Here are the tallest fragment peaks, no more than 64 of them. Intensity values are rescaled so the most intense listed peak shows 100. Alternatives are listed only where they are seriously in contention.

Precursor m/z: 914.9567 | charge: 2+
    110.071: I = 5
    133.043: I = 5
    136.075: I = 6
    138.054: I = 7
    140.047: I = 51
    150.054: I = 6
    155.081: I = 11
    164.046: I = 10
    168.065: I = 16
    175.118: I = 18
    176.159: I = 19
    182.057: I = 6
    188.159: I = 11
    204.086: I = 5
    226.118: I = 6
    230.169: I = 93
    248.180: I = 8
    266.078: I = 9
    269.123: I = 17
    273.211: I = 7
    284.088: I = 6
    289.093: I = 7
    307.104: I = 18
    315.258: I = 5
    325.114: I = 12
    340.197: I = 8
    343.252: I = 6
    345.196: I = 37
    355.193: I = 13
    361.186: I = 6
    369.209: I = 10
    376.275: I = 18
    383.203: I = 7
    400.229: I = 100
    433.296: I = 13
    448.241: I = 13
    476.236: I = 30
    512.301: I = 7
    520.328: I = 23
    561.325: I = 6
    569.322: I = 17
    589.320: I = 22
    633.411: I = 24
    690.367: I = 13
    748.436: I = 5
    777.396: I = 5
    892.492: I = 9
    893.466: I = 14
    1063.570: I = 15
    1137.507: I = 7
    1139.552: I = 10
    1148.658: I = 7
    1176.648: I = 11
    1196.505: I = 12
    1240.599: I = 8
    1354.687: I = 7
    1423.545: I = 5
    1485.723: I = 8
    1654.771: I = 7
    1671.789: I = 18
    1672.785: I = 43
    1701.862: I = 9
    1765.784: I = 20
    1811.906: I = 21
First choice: (+229.16)-DMLTSC(+57.02)GSDISGK(+229.16), fairly confident
Formula: C69[13C]8H131N17[15N]2O27S2 | Intensity explained: 35% | Bond coverage: 11 of 12 | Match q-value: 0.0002 | Order not shown by the fragments: G7-S8
Assignments: y1 (376.275) | y2 (433.296) | y3 (520.328) | y4 (633.411) | y5 (748.436) | y7 (892.492) | y9 (1139.552) | y10 (1240.599) | b1 (345.196) | b2 (476.236) | b3 (589.320) | b4 (690.367) | b5 (777.396) | b9 (1196.505) | a2 (448.241) | a3 (561.325) | immonium C(cam) (133.043) | whole tag (230.169)

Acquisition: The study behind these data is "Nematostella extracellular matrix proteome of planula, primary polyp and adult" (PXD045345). Organism: Nematostella vectensis. The proteins had been digested by trypsin. The instrument used was Q Exactive.